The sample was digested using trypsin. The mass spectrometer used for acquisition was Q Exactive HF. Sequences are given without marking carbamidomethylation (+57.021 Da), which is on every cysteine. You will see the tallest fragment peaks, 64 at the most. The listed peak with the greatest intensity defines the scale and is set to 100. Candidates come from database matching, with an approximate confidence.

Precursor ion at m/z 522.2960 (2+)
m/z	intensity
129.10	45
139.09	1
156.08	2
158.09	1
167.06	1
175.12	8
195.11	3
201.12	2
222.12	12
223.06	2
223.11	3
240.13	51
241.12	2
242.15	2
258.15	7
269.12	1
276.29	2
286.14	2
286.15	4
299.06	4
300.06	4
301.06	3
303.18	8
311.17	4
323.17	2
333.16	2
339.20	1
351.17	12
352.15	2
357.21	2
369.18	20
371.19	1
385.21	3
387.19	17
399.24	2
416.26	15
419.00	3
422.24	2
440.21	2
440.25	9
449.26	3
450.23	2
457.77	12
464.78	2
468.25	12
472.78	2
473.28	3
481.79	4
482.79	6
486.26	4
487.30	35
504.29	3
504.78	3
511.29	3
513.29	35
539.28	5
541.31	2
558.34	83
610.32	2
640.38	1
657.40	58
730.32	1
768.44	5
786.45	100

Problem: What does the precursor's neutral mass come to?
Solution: Take the m/z, subtract 1.00728, multiply what remains by 2, and you get 1042.577 Da.

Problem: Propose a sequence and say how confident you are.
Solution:
#1 EKEVAAIQR | 0.99

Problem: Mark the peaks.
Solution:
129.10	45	?
139.09	1	?
156.08	2	?
158.09	1	y1-NH3
167.06	1	?
175.12	8	y1
195.11	3	?
201.12	2	?
222.12	12	?
223.06	2	?
223.11	3	?
240.13	51	b2-H2O
241.12	2	b2-NH3
242.15	2	internal IQ
258.15	7	b2
269.12	1	?
276.29	2	?
286.14	2	?
286.15	4	y2-NH3
299.06	4	?
300.06	4	?
301.06	3	?
303.18	8	y2
311.17	4	?
323.17	2	?
333.16	2	?
339.20	1	internal KEV-H2O
351.17	12	?
352.15	2	?
357.21	2	internal KEV
369.18	20	b3-H2O
371.19	1	internal EVAA
385.21	3	?
387.19	17	b3
399.24	2	y3-NH3
416.26	15	y3
419.00	3	?
422.24	2	?
440.21	2	?
440.25	9	?
449.26	3	y8-NH3++
450.23	2	?
457.77	12	y8++
464.78	2	?
468.25	12	b4-H2O
472.78	2	?
473.28	3	?
481.79	4	?
482.79	6	?
486.26	4	b4
487.30	35	y4
504.29	3	?
504.78	3	?
511.29	3	?
513.29	35	p-H2O++
539.28	5	b5-H2O
541.31	2	y5-NH3
558.34	83	y5
610.32	2	b6-H2O
640.38	1	y6-NH3
657.40	58	y6
730.32	1	?
768.44	5	y7-H2O
786.45	100	y7

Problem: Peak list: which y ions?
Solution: y1, y2, y3, y4, y5, y6, y7 and y8.

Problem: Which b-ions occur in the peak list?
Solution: b2, b3 and b4.

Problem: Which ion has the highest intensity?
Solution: m/z 786.45 is y7: the last 7 residues (EVAAIQR), charge 1+.

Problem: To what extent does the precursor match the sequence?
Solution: That is an error of +0.3 ppm, since the calculated m/z is 522.2958.